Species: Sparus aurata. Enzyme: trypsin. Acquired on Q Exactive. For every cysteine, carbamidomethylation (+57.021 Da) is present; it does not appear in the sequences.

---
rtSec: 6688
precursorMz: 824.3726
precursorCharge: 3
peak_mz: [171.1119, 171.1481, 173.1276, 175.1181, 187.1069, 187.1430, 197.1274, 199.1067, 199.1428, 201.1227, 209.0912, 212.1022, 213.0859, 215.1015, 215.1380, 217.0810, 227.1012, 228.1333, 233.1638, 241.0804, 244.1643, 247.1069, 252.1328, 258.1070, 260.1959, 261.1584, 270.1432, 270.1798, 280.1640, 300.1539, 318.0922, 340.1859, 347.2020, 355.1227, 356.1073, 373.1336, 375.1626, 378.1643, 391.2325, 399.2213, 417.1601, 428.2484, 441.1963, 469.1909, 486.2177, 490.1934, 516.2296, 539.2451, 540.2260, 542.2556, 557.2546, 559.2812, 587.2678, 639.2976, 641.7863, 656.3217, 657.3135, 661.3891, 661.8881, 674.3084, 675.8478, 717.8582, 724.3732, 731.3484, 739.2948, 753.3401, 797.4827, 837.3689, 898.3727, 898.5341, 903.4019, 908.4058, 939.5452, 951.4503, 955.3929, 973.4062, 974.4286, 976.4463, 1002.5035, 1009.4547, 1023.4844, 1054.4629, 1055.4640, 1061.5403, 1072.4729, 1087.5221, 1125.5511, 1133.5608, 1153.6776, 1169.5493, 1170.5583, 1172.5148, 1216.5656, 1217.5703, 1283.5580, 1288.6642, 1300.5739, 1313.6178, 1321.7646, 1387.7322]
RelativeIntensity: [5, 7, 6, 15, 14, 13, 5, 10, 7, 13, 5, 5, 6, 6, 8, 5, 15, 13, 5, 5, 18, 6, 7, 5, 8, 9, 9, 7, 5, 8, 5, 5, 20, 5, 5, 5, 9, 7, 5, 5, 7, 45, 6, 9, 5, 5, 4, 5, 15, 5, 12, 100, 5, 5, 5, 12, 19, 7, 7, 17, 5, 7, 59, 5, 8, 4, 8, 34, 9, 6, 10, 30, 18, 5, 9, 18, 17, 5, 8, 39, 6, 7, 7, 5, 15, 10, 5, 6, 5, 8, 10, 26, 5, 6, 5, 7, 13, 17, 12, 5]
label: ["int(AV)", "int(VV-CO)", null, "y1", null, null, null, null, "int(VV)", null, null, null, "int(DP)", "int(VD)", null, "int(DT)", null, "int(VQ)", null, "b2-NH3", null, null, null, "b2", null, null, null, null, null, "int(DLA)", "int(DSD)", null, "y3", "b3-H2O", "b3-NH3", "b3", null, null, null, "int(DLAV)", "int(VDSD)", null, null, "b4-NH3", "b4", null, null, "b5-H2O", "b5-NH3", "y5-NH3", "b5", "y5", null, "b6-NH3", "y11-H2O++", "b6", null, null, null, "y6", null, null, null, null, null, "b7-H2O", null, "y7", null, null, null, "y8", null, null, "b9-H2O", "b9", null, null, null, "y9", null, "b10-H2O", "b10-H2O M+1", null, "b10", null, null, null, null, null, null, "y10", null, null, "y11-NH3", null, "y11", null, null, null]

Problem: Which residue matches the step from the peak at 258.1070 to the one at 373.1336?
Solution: The gap amounts to 115.0266; the matching residue is aspartate (D) at residue mass 115.0269.

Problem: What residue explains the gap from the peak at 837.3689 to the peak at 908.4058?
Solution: The spacing comes out at 71.0369. That corresponds to alanine (A), residue mass 71.0371.

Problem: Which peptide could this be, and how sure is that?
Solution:
- QEDLAVDSDVVQYTAYDPDTAR - 90%
Likely also present: SVFPELANNNEWAR [z=2] - 187.11 b2 | 903.40 y7 | 1087.52 y9 | 1216.57 y10 | 1313.62 y11